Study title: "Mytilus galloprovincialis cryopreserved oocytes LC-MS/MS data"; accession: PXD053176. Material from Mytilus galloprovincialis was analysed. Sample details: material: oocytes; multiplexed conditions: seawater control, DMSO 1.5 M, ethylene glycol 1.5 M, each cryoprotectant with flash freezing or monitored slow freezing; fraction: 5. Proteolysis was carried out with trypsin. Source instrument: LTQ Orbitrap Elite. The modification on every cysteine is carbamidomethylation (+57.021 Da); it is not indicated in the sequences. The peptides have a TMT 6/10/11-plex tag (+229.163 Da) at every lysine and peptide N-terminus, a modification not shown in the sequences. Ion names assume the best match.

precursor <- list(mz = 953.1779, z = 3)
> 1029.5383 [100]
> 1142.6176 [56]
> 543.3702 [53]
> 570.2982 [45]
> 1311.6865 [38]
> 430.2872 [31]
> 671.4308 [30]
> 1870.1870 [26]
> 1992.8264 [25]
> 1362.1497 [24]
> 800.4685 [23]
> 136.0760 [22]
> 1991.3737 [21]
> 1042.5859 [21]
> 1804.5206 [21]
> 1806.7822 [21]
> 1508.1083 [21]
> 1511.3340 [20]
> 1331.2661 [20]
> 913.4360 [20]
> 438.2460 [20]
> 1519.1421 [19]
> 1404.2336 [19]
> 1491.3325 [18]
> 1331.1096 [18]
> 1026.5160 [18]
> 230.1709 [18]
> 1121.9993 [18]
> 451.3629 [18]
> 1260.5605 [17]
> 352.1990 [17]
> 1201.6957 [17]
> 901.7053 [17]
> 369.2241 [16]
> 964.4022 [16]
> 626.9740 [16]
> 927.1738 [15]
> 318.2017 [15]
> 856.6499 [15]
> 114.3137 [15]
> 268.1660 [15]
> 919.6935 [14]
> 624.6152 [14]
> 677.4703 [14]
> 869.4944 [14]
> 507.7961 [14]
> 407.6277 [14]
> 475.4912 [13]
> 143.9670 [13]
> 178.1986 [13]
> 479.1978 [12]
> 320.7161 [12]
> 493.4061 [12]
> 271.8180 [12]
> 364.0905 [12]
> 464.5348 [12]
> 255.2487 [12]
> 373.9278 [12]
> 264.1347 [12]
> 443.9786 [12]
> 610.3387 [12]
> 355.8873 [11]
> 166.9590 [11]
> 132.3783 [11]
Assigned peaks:
1029.5383: b(7)
1142.6176: b(8)
543.3702: b(3)
570.2982: y(6)
1311.6865: y(13)
430.2872: b(2)
671.4308: b(4)
800.4685: b(5)
136.0760: immonium Y
913.4360: y(9)
438.2460: y(4)-H2O
1026.5160: y(10)
230.1709: whole tag
352.1990: y(3)-NH3
369.2241: y(3)
Assignment: SLLQENDLQYIATLIVEDGGSPPR
Assignment confidence: very likely, 90%
PTMs: only the fixed ones
Elemental formula: C123[13C]4H206N31[15N]O42
Precursor mass error: +1.6 ppm
Intensity explained: 39%
Bond coverage: 11 of 23
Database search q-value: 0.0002
Taxon: Mytilus galloprovincialis
Residues whose order the peaks leave open: S1-L2, N6-D7, Q9-I11, A12-L14, V16-D18, G19-S21, P22-R24